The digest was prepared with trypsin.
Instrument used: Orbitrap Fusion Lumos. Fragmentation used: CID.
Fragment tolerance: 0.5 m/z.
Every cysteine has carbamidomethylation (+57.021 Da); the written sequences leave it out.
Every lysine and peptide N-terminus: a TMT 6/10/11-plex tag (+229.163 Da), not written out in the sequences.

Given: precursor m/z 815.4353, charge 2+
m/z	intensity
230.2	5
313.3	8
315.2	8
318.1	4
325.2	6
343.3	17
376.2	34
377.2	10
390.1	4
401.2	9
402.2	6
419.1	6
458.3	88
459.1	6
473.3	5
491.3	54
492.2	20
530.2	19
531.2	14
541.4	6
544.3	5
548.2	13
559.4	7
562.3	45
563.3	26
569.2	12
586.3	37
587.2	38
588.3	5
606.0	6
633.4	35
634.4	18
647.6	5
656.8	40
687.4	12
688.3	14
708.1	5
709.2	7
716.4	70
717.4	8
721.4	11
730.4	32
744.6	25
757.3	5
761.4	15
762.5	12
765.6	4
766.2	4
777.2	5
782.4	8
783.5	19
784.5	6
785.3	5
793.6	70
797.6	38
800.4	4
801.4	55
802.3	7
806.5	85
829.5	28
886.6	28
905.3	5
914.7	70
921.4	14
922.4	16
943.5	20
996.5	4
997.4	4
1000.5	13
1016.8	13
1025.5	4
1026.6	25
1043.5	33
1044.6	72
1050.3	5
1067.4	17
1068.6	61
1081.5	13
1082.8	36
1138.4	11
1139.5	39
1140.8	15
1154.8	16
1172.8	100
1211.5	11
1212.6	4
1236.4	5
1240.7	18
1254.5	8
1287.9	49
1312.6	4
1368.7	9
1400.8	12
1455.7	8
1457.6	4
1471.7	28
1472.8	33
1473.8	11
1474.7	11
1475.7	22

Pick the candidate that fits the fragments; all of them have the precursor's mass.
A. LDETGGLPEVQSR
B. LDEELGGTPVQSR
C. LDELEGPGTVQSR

B (LDEELGGTPVQSR). Number of matched b and y ions: 12 for A, 21 for B and 16 for C.

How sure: 0.99
Assignments:
315.2 → a1+
343.3 → b1+
390.1 → y3+
401.2 → y8++
458.3 → b2+
459.1 → b2+ isotope
559.4 → a3+
586.3 → y5+
587.2 → b3+
588.3 → b3+ isotope
687.4 → y6+
688.3 → a4+
716.4 → b4+
717.4 → b4+ isotope
744.6 → y7+
783.5 → y8-H2O+
784.5 → y8-H2O+ isotope
801.4 → y8+
802.3 → y8+ isotope
806.5 → prec-H2O++
829.5 → b5+
886.6 → b6+
914.7 → y9+
943.5 → b7+
1025.5 → y10-H2O+
1026.6 → b8-H2O+ or y10-NH3+
1043.5 → y10+
1044.6 → b8+
1240.7 → b10+
1368.7 → b11+
1455.7 → b12+